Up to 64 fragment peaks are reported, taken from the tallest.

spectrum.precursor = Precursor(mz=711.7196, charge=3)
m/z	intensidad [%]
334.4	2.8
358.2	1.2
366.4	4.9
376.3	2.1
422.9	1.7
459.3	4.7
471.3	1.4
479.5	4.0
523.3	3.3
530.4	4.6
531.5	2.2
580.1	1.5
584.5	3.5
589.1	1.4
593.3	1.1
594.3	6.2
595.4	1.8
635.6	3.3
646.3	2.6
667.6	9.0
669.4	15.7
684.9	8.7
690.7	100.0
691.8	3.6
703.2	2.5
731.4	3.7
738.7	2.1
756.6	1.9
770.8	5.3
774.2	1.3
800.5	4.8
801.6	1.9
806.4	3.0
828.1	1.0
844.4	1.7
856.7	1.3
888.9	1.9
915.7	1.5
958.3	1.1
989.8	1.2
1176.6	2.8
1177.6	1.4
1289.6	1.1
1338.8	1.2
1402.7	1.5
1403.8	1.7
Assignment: [TMT6plex]-QLLTDNM[Oxidation]DILHAM[Oxidation]K[TMT6plex] (99%)
Chemical formula: C86[13C]8H159N21[15N]2O28S2
Calculated monoisotopic mass: 2132.1375 Da
Error: -0.3 ppm
Bonds covered: 8 of 13
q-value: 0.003
From protein: ATP-dependent zinc metalloprotease FtsH (ftsH, Q8X9L0)
Location: 562-575
Neutral mass: 2132.137 Da
Order taken from the database: Q1-L2, T4-D5, N6-D8
Matched peaks: {"366.4": "y4++", "376.3": "y1+", "471.3": "b2+", "479.5": "y6++", "523.3": "y2+", "584.5": "b3+", "594.3": "y3+", "595.4": "y3+ M+1", "667.6": "y9++", "731.4": "y4+", "800.5": "b5+", "801.6": "b5+ M+1", "1176.6": "b8+", "1177.6": "b8+ M+1"}

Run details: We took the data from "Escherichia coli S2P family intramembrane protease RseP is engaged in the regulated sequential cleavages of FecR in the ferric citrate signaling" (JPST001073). Species of origin: Escherichia coli. The sample: strain: K-12 ΔrseA ΔrseP (KK377); material: cells; extract: membrane fraction; medium: L broth with 0.4% glucose, 1 mM IPTG, 1 mM cAMP; time: mid-log phase; method: TMT 6-plex, SPS-MS3, Orbitrap Fusion Lumos, CID ion trap MS2; tmt channels: RseP wild type and RseP(E23Q) mutant, 3 replicates each. The proteins had been digested by trypsin. Fragment tolerance: 0.5 m/z.